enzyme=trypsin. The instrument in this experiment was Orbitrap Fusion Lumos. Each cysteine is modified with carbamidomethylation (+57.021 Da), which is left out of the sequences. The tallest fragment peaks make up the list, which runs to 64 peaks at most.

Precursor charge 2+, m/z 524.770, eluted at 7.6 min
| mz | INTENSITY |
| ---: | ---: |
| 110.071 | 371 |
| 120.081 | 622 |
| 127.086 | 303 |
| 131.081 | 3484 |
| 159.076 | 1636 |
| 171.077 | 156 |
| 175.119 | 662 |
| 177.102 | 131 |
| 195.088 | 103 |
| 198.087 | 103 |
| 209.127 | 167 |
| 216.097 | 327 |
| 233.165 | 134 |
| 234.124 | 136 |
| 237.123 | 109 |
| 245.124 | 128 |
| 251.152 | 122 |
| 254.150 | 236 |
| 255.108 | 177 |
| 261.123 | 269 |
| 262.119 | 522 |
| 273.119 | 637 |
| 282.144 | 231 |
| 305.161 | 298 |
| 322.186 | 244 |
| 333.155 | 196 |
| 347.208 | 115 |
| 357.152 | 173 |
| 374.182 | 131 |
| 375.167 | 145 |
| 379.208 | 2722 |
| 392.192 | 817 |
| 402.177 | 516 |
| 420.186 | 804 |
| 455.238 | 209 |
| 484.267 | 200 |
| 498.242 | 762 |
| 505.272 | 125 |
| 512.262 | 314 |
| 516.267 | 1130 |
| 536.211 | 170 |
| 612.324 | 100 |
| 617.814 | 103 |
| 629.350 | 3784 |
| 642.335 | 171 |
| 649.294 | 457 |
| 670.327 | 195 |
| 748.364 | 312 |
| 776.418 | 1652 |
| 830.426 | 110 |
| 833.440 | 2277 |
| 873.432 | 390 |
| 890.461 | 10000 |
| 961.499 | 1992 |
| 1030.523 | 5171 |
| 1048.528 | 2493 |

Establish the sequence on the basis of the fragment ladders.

The precursor is at m/z 524.770, its charge is 2+, and its neutral mass is 1047.525 Da.

y series | from C-terminus | start H2O + H+ (19.018):
y1 175.119: +156.101 = R
y2 322.186: +147.067 = F
y3 379.208: +57.022 = G
y4 516.267: +137.059 = H
y5 629.350: +113.083 = L/I
y6 776.418: +147.068 = F
y7 833.440: +57.022 = G
y8 890.461: +57.021 = G
y9 961.499: +71.038 = A
From: last y ion; to: whole peptide (MH+); difference: 87.03 = S

b series from the N-terminal end, starting value H+ (1.007):
b2 159.076: +158.069 = maybe A + S, or G + T; order not shown
b3 216.097: +57.021 = G
b4 273.119: +57.022 = G
b5 420.186: +147.067 = F
b7 670.327: +250.141 = maybe H + L/I; order not shown
Difference between MH+ less water and the last b ion: 360.20 = unidentified residues

The matched peptide is SAGGFIHGFR, calculated mass 1047.525 Da. Note that the steps do not separate L from I.

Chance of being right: 99%
Identified fragments: 110.07 is imm H | 120.08 is imm F | 131.08 is a2 | 159.08 is b2 | 175.12 is y1 | 195.09 is int(HG) | 198.09 is b3-18 | 216.10 is b3 | 245.12 is a4 | 251.15 is int(IH) | 255.11 is b4-18 | 262.12 is int(GGF) | 273.12 is b4 | 305.16 is y2-17 | 322.19 is y2 | 333.16 is int(AGGF) | 379.21 is y3 | 392.19 is a5 | 402.18 is b5-18 | 420.19 is b5 | 455.24 is int(GFIH) | 516.27 is y4 | 612.32 is y5-17 | 629.35 is y5 | 642.34 is a7 | 670.33 is b7 | 776.42 is y6 | 833.44 is y7 | 873.43 is y8-17 | 890.46 is y8 | 961.50 is y9 | 1048.53 is p